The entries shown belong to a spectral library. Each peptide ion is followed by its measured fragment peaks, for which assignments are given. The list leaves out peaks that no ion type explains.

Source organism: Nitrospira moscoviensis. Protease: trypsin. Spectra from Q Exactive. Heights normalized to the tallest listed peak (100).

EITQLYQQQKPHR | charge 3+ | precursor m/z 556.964
136.075	34	immonium Y
175.118	74	y1
212.102	15	int TQ-18
215.138	100	a2
225.121	17	b2-18
230.112	62	int TQ
243.133	8	b2
257.122	9	int QQ
292.129	13	int YQ
312.173	9	y2
325.188	12	int ITQ-18
326.170	20	b3-18
343.198	19	int ITQ
388.714	7	y6-17(2+)
409.229	86	y3
452.741	17	y7-17(2+)
461.253	7	y7(2+)
537.324	16	y4
542.782	28	y8(2+)
599.327	25	y9(2+)
654.846	15	y10-17(2+)
665.379	25	y5
713.878	10	y11(2+)
793.442	32	y6
904.480	6	y7-17
921.494	16	y7
1084.558	17	y8
1085.570	17	y8 iso1
1197.643	9	y9
Posterior probability: 99%

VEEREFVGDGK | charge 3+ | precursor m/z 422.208
88.040	8	immonium D
101.108	5	immonium K
102.055	18	immonium E
120.081	22	immonium F
129.102	82	y1-18
130.086	30	y1-17
147.112	39	y1
186.123	23	y2-18
187.107	14	y2-17
201.122	37	a2
204.133	100	y2
229.118	11	b2
358.171	7	y4-18
376.180	21	y4
415.193	7	int EER
454.236	5	y8(2+)
475.249	7	y5
509.745	11	y9-18(2+)
518.753	18	y9(2+)
544.238	4	int EERE
562.257	4	int EREF
574.268	11	y10-18(2+)
583.278	23	y10(2+)
643.297	7	b5
762.375	14	a6
790.363	12	b6
890.421	6	y8-17
Posterior probability: 99%

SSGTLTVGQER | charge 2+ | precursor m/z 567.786
86.097	60	immonium L/I
147.076	24	a2
175.071	28	b2
175.119	44	y1
214.082	30	b3-18
287.132	17	y2-17
315.130	34	b4-18
333.137	14	b4
489.239	46	y4
588.309	56	y5
689.351	100	y6
802.428	33	y7
960.501	19	y9
Posterior probability: 99%

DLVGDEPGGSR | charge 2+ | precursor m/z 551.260
84.045	14	immonium E-18
86.097	64	immonium L/I
88.040	5	a1
102.055	14	immonium E
158.092	6	y1-17
175.118	34	y1
201.122	100	a2
212.102	7	int PGG
229.117	70	b2
272.122	6	int VGD
401.162	6	int VGDE
456.218	6	y5-17
473.244	55	y5
602.286	26	y6
717.309	10	y7
774.335	52	y8
873.398	20	y9
Posterior probability: 99%

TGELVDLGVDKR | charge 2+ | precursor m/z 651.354
102.055	29	immonium E
131.081	11	a2
141.065	6	b2-18
143.117	7	int LG-28
159.076	48	b2
171.112	9	int LG
175.118	49	y1
185.164	10	int LV-28
187.071	13	int GE
213.159	5	int LV
215.139	17	int EL-28
243.133	16	int EL
260.122	7	a3
270.108	7	b3-18
288.117	100	b3
300.151	14	int GEL
303.212	95	y2
328.184	5	int LVD
373.206	6	a4
383.190	8	b4-18
401.201	25	b4
451.258	5	y8(2+)
687.415	42	y6
802.438	67	y7
901.506	43	y8
Posterior probability: 99%